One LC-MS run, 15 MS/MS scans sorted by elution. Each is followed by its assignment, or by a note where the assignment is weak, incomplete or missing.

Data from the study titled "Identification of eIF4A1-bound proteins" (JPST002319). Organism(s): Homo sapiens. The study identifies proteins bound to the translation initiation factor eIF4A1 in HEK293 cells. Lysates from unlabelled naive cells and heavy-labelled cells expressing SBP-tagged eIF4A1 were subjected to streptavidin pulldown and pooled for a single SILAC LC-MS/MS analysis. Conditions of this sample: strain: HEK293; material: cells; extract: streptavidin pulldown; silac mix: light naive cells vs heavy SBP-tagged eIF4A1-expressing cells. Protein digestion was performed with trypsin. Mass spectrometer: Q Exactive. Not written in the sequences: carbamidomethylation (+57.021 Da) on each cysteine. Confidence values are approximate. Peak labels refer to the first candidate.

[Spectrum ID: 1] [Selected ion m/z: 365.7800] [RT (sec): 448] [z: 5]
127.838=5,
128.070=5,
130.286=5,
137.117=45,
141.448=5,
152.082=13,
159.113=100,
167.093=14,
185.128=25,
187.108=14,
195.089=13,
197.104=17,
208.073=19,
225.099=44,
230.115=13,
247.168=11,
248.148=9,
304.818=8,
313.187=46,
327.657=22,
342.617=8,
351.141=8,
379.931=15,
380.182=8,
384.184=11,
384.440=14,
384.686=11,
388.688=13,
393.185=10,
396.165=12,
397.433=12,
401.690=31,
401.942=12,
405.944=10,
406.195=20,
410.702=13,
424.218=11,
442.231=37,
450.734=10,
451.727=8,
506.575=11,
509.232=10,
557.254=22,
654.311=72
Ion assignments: 159.113 a(2)+ | 167.093 int HG-CO | 185.128 y(1)+ | 187.108 b(2)+ | 195.089 int HG | 197.104 int SH-CO | 225.099 int SH | 230.115 int TQ | 313.187 y(2)+ | 327.657 y(5)++ | 393.185 b(4)-H2O+ | 396.165 int HGSN | 424.218 y(10)+++ | 442.231 y(3)+ | 450.734 y(7)-H2O++ | 509.232 b(10)-H2O++ | 557.254 y(4)+ | 654.311 y(5)+
Candidates, best first:
#1 SVSHGSNHTQK[Label:13C(6)15N(2)]PDEQR[Label:13C(6)15N(4)] - 0.90

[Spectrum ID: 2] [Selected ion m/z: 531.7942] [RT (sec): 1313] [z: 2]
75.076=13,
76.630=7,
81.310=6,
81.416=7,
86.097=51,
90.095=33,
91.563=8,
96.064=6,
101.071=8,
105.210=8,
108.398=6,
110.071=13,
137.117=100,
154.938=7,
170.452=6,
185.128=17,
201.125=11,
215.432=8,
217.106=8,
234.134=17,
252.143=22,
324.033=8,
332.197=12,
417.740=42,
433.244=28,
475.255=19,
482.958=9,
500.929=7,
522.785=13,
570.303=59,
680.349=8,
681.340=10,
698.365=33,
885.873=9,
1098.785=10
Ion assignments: 86.097 imm(L/I) | 101.071 imm(Q) | 110.071 imm(H) | 185.128 y(1)+ | 201.125 a(2)+ | 252.143 int DK[Label:13C(6)15N(2)] | 332.197 y(2)+ | 417.740 y(6)++ | 433.244 y(3)+ | 475.255 y(7)++ | 522.785 precursor-H2O++ | 570.303 y(4)+ | 680.349 y(5)-H2O+ | 681.340 y(5)-NH3+ | 698.365 y(5)+
Candidates, best first:
#1 LDK[Label:13C(6)15N(2)]QHTFR[Label:13C(6)15N(4)] - 0.99

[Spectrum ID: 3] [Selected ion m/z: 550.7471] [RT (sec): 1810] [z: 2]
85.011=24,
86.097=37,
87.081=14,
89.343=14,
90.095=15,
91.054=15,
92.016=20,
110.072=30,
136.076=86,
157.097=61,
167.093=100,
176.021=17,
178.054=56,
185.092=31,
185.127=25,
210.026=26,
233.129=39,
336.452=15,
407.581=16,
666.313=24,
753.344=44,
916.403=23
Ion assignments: 136.076 imm(Y) | 157.097 a(2)+ | 185.092 b(2)+ | 185.127 y(1)+ | 666.313 y(6)+ | 753.344 y(7)+ | 916.403 y(8)+
Candidates, best first:
#1 SPYSGSSYSR[Label:13C(6)15N(4)] - 0.80

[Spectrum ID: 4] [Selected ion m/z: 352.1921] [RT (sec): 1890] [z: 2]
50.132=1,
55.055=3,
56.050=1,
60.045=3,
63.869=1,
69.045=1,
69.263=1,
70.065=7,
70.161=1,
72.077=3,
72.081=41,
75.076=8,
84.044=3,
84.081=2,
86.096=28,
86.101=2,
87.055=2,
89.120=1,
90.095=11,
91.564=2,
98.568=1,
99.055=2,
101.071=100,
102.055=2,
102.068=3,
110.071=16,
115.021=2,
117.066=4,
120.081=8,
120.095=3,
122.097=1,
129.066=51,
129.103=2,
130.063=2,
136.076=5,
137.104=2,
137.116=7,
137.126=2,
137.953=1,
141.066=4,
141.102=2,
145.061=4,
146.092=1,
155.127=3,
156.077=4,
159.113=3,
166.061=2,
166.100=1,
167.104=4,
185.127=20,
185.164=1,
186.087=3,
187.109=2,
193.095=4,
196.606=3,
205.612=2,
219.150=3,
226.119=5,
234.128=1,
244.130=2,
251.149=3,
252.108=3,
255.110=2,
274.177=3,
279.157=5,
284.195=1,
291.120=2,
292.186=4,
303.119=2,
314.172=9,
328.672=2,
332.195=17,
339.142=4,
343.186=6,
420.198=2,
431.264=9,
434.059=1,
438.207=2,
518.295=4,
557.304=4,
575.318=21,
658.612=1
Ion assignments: 60.045 imm(S) | 72.081 imm(V) | 101.071 a(2)+ | 117.066 int GS-CO | 120.081 imm(F) | 129.066 b(2)+ | 145.061 int GS | 159.113 int SV-CO | 185.127 y(1)+ | 186.087 b(3)+ | 187.109 int SV | 226.119 int GSV-H2O | 244.130 int GSV | 255.110 b(4)-H2O+ | 279.157 y(5)-H2O++ | 332.195 y(2)+ | 343.186 precursor-H2O++ | 431.264 y(3)+ | 518.295 y(4)+ | 557.304 y(5)-H2O+ | 575.318 y(5)+
Candidates, best first:
#1 GAGSVFR[Label:13C(6)15N(4)] - 0.98

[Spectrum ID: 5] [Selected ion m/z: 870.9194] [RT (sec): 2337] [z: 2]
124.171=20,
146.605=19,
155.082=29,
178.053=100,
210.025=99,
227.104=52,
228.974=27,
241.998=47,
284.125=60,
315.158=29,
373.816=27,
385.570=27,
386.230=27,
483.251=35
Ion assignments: 155.082 b(2)+ | 284.125 b(3)+ | 315.158 y(2)+ | 483.251 y(4)+
Candidates, best first:
#1 GPEVTSQGVQTSSPACK[Label:13C(6)15N(2)] - 0.70

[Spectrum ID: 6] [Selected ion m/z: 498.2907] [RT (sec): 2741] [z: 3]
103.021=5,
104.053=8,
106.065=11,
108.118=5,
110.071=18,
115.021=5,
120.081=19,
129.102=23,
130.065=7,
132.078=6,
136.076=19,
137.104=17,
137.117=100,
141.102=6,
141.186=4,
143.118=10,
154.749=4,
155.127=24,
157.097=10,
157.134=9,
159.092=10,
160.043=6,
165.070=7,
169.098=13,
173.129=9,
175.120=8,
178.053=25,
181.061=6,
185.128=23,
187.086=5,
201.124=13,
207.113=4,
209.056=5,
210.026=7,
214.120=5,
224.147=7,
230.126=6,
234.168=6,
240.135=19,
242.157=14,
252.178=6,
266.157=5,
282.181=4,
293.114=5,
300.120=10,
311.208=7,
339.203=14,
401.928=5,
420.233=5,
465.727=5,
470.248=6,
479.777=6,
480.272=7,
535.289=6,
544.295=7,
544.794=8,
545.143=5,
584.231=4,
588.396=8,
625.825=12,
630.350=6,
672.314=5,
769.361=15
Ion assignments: 137.117 y(1)-H2O+ | 155.127 y(1)+ | 159.092 imm(W) | 234.168 b(2)+ | 266.157 y(2)-H2O+ | 470.248 y(3)+ | 588.396 b(6)+ | 630.350 y(11)++ | 672.314 y(5)+ | 769.361 y(6)+
Candidates, best first:
#1 K[Label:13C(6)15N(2)]PAAVLK[Label:13C(6)15N(2)]PSDWEK[Label:13C(6)15N(2)] - 0.75

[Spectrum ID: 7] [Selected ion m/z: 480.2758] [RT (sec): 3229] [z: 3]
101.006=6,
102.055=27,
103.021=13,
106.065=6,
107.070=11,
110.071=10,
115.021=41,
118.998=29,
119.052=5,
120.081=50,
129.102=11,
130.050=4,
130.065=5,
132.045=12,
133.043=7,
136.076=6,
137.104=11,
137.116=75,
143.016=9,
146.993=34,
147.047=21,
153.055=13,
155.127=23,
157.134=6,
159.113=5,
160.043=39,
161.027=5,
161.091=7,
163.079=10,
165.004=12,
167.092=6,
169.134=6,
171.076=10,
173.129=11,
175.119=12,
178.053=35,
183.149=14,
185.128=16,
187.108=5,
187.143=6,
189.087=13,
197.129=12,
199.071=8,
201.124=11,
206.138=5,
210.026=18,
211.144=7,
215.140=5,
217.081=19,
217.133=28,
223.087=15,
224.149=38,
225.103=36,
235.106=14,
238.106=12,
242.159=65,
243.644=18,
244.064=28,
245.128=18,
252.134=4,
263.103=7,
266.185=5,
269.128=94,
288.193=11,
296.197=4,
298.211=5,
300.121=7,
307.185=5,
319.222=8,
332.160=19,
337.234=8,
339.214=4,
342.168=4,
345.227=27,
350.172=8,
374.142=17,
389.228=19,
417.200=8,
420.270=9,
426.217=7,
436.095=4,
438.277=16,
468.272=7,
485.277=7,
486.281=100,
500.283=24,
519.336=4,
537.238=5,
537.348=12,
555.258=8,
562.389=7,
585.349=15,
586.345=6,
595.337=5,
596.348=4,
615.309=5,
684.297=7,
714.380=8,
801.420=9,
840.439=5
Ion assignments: 102.055 imm(E) | 120.081 imm(F) | 137.116 y(1)-H2O+ | 155.127 y(1)+ | 206.138 b(2)-H2O+ | 224.149 b(2)+ | 242.159 y(2)+ | 243.644 y(4)++ | 319.222 b(3)-H2O+ | 332.160 int PFS | 337.234 b(3)+ | 389.228 y(3)+ | 417.200 int VTSE | 420.270 b(4)-H2O+ | 438.277 b(4)+ | 468.272 y(4)-H2O+ | 486.281 y(4)+ | 519.336 b(5)-H2O+ | 537.348 b(5)+ | 585.349 y(5)+ | 801.420 y(7)+
Candidates, best first:
#1 SK[Label:13C(6)15N(2)]ITVTSEVPFSK[Label:13C(6)15N(2)] - 0.99

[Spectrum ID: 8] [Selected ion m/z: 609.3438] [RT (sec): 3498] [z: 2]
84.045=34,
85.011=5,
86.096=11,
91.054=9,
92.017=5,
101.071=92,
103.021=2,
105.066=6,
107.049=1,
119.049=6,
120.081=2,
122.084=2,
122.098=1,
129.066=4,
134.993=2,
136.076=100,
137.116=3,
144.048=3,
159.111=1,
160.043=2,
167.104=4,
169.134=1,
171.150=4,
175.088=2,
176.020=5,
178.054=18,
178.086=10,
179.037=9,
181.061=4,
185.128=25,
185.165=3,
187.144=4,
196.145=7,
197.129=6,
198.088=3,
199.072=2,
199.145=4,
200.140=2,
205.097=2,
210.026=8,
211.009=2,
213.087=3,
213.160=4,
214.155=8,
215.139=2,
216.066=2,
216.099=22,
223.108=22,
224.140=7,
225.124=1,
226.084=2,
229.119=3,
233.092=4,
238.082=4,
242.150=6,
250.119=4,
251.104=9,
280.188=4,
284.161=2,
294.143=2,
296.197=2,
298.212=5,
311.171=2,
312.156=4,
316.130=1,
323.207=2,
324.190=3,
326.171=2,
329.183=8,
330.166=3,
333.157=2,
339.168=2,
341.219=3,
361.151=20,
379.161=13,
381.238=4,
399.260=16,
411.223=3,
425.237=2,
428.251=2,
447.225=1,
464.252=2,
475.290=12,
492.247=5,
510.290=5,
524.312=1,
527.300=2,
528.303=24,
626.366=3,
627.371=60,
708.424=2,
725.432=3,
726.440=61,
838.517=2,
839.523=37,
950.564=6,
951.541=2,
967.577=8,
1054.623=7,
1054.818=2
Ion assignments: 84.045 imm(E-H2O) | 86.096 imm(L/I) | 101.071 imm(Q) | 136.076 imm(Y) | 171.150 int VV-CO | 185.128 y(1)+ | 185.165 int LV-CO | 187.144 int TI-CO | 197.129 int TI-H2O | 198.088 int SQ-H2O | 199.145 int VV | 213.160 int LV | 214.155 int QL-CO | 215.139 int TI | 216.099 int SQ | 223.108 a(2)+ | 229.119 int VE | 233.092 b(2)-H2O+ | 242.150 int QL | 251.104 b(2)+ | 298.212 y(2)+ | 311.171 int SQL-H2O | 312.156 int VET-H2O | 329.183 int SQL | 330.166 int VET | 341.219 int QLV | 361.151 b(3)-H2O+ | 379.161 b(3)+ | 399.260 y(3)+ | 428.251 int SQLV | 464.252 a(4)+ | 475.290 y(8)-H2O++ | 492.247 b(4)+ | 510.290 y(4)-H2O+ | 528.303 y(4)+ | 627.371 y(5)+ | 708.424 y(6)-H2O+ | 726.440 y(6)+ | 839.523 y(7)+ | 950.564 y(8)-NH3+ | 967.577 y(8)+ | 1054.623 y(9)+
Candidates, best first:
#1 YSQLVVETIR[Label:13C(6)15N(4)] - 0.99

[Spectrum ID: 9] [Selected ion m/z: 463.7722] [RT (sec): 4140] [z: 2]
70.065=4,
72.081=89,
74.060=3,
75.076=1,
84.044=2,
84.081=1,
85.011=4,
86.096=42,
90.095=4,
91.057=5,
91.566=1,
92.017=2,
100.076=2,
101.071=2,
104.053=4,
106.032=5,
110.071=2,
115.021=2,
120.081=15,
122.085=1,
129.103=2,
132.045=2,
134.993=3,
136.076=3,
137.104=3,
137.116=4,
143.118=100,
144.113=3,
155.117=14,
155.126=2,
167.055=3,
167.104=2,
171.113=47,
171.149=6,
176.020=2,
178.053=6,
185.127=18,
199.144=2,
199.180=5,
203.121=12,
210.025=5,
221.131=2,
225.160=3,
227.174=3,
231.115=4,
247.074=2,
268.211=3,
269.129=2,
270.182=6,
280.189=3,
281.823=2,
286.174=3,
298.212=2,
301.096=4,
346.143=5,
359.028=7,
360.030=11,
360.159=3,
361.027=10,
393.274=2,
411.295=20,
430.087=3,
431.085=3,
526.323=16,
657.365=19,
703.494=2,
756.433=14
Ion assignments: 72.081 imm(V) | 86.096 imm(L/I) | 104.053 imm(M) | 143.118 a(2)+ | 171.113 b(2)+ | 171.149 int VV-CO | 185.127 y(1)+ | 199.144 int VV | 199.180 int LL-CO | 203.121 int VM-CO | 227.174 int LL | 231.115 int VM | 247.074 int MD | 270.182 b(3)+ | 298.212 y(2)+ | 346.143 int VMD | 360.159 int MDL | 411.295 y(3)+ | 526.323 y(4)+ | 657.365 y(5)+ | 756.433 y(6)+
Candidates, best first:
#1 AVVMDLLR[Label:13C(6)15N(4)] - 0.99

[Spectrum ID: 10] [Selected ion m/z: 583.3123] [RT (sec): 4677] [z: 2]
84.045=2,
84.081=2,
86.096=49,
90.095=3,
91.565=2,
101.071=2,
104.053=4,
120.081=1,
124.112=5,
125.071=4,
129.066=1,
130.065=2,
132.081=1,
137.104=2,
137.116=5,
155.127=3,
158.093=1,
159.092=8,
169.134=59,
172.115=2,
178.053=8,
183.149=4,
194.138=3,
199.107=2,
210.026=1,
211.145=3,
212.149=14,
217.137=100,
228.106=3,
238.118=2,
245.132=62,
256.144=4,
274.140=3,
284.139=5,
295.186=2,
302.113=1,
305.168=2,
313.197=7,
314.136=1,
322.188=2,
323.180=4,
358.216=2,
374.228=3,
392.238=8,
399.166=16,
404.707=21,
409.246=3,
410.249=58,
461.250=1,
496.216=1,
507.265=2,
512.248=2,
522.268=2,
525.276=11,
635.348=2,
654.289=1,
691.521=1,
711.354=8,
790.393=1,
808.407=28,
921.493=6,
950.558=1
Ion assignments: 86.096 imm(L/I) | 104.053 imm(M) | 137.116 y(1)-H2O+ | 155.127 y(1)+ | 159.092 imm(W) | 183.149 int LP-CO | 194.138 y(2)-H2O+ | 199.107 int PT | 211.145 int LP | 212.149 y(2)+ | 217.137 a(2)+ | 245.132 b(2)+ | 256.144 int PW-CO | 284.139 int PW | 295.186 y(3)-H2O+ | 302.113 int WD | 313.197 y(3)+ | 314.136 int DPT | 358.216 b(3)+ | 392.238 y(4)-H2O+ | 399.166 int PWD | 404.707 y(7)++ | 410.249 y(4)+ | 461.250 y(8)++ | 496.216 int PWDP | 507.265 y(5)-H2O+ | 512.248 int LPWD | 525.276 y(5)+ | 654.289 int PWDPTG | 711.354 y(6)+ | 790.393 y(7)-H2O+ | 808.407 y(7)+ | 921.493 y(8)+
Candidates, best first:
#1 IMLPWDPTGK[Label:13C(6)15N(2)] - 0.99

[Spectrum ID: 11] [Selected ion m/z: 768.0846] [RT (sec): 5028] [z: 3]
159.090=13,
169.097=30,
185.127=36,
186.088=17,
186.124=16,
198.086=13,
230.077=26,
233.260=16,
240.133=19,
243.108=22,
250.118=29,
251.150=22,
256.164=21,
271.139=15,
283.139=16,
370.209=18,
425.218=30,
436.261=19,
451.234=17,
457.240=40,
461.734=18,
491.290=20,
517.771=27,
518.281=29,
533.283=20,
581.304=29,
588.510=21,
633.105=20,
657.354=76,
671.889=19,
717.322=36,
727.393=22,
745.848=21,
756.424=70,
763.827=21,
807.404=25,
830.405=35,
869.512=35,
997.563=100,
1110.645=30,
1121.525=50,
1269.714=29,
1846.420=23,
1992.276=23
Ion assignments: 185.127 y(1)+ | 186.088 int NA | 243.108 int QN | 251.150 b(2)+ | 256.164 y(2)+ | 370.209 y(3)+ | 457.240 y(4)+ | 517.771 b(11)++ | 533.283 b(6)-H2O+ | 657.354 y(6)+ | 756.424 y(7)+ | 807.404 b(9)+ | 869.512 y(8)+ | 997.563 y(10)+ | 1110.645 y(11)+
Candidates, best first:
#1 LHGSVGGAQNLSALGALVSLSNAR[Label:13C(6)15N(4)] - 0.99

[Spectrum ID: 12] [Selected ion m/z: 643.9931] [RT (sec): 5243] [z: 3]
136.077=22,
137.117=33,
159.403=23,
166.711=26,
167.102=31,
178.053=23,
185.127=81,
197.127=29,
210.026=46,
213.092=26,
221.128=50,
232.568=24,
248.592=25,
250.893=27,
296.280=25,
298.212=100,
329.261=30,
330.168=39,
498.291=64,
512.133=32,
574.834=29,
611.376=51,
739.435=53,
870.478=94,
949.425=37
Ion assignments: 185.127 y(1)+ | 197.127 b(2)-H2O+ | 298.212 y(2)+ | 330.168 b(3)+ | 498.291 y(4)+ | 611.376 y(5)+ | 739.435 y(6)+ | 870.478 y(7)+
Candidates, best first:
#1 LTDLASQMAEMQLAELR[Label:13C(6)15N(4)] - 0.90

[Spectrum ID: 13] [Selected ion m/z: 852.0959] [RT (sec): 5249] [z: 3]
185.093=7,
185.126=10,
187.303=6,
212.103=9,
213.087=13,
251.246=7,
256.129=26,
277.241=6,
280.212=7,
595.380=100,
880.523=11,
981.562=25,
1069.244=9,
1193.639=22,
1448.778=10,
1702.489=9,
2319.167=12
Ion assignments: 185.093 int SP | 185.126 y(1)+ | 213.087 int PD | 256.129 int PAS | 595.380 y(5)+ | 880.523 y(8)+ | 981.562 y(9)+ | 1193.639 y(11)+ | 1448.778 y(14)+
Candidates, best first:
#1 FLQTEDSWVPASPDTGLDPLTVR[Label:13C(6)15N(4)] - 0.90

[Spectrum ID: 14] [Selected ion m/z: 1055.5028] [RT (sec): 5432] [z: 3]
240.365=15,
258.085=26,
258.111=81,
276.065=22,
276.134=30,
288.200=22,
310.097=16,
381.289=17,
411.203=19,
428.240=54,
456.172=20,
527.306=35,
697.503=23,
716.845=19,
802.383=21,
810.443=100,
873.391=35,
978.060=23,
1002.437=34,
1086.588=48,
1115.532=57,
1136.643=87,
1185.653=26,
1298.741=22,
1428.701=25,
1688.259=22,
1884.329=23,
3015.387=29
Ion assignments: 258.111 b(3)+ | 428.240 y(3)+ | 527.306 y(4)+ | 802.383 y(6)+ | 873.391 y(7)+ | 1002.437 y(8)+ | 1115.532 y(9)+
Candidates, best first:
#1 GAEISEENSEGGLHVDLAQIIEACDVCLK[Label:13C(6)15N(2)] - 0.90

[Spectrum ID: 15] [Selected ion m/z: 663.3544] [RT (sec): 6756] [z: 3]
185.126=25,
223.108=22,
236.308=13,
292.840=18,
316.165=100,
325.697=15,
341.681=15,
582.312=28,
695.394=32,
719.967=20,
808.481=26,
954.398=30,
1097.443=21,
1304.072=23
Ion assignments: 185.126 y(1)+ | 316.165 y(2)+ | 582.312 b(5)+ | 695.394 b(6)+ | 808.481 b(7)+ | 954.398 y(7)+
Candidates, best first:
#1 LPEELLLLICSYLDMR[Label:13C(6)15N(4)] - 0.90